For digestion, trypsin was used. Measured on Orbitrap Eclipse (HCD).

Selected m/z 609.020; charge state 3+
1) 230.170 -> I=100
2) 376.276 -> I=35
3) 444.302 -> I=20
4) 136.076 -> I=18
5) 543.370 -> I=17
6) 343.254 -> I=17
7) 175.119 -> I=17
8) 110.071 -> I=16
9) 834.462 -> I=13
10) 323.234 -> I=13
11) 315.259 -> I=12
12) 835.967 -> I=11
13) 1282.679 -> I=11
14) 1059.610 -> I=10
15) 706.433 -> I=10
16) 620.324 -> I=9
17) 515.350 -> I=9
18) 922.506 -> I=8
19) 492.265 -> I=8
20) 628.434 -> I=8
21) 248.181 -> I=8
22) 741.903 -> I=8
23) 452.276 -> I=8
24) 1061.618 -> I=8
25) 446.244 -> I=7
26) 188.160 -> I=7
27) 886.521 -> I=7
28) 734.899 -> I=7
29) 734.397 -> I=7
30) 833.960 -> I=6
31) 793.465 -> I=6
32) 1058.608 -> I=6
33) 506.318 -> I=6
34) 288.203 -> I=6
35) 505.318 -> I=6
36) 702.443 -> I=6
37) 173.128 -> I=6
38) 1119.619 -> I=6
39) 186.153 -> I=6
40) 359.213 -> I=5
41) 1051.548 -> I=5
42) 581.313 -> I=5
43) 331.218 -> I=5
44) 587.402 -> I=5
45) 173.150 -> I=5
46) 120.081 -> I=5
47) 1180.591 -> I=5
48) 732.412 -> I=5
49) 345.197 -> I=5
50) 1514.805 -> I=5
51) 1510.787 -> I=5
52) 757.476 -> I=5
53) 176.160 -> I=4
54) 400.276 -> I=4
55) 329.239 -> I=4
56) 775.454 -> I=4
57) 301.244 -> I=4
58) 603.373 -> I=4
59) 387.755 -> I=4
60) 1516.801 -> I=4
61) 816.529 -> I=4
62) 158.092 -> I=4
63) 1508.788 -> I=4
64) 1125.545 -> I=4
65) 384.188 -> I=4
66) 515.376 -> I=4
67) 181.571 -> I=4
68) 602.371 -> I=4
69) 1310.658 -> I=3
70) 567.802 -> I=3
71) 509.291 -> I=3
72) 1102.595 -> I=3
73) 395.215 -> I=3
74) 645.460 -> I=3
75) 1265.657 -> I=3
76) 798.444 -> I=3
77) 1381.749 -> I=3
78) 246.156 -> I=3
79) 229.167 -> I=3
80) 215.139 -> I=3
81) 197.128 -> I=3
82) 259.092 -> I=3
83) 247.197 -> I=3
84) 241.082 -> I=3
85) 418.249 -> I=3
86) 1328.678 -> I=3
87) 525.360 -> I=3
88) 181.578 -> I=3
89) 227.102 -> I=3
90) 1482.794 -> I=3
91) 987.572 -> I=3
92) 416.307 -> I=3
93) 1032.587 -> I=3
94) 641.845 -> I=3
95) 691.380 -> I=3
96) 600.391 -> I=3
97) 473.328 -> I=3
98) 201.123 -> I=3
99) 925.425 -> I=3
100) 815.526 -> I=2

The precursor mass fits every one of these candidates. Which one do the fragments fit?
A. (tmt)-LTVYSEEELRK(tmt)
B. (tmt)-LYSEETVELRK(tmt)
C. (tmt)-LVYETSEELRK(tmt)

A, which is (tmt)-LTVYSEEELRK(tmt). b and y ions with a match: 21 for A, 10 for B and 11 for C.

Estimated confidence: 0.99
Peak assignments:
136.076: immonium Y
230.170: tag ion
315.259: a1
323.234: y3 2+
343.254: b1
376.276: y1
387.755: y4 2+
416.307: a2
444.302: b2
452.276: y5 2+
515.350: y2-NH3
515.376: a3
525.360: b3-H2O
543.370: b3
628.434: y3-NH3
641.845: y8 2+
645.460: y3
691.380: y9 2+
706.433: b4
741.903: y10 2+
757.476: y4-NH3
775.454: b5-H2O
793.465: b5
886.521: y5-NH3
922.506: b6
1032.587: y6
1051.548: b7
1102.595: y7-NH3
1119.619: y7
1180.591: b8
1265.657: y8-NH3
1282.679: y8
1381.749: y9
1482.794: y10